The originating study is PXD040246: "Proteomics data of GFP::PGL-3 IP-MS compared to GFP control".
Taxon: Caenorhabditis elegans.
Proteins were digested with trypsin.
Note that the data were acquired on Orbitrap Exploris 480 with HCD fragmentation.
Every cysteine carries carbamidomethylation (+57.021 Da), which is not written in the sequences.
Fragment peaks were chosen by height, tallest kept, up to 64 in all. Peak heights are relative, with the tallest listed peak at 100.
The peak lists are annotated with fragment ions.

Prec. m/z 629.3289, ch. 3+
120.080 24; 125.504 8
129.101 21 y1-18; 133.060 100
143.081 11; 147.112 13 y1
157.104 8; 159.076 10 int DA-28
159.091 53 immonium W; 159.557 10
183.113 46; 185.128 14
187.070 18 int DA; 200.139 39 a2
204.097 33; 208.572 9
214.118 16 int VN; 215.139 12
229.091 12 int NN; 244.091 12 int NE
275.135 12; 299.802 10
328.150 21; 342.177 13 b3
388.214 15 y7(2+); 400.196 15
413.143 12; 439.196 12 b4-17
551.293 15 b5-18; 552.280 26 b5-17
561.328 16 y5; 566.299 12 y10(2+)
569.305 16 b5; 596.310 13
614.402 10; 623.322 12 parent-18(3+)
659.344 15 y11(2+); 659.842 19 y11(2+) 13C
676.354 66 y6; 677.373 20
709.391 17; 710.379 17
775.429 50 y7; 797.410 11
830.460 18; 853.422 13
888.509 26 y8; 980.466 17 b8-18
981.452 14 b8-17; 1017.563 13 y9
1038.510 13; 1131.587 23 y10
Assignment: QVNNLWNELVDATNKK (confidence 99%)
Error: -2.4 ppm
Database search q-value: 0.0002
From protein: Spectrin alpha chain (spc-1, Q21408)
Residues: 672-687
Precursor neutral mass: 1884.965 Da
Order not fixed by the main ion series: Q1-N3, N4-L5, A12-K15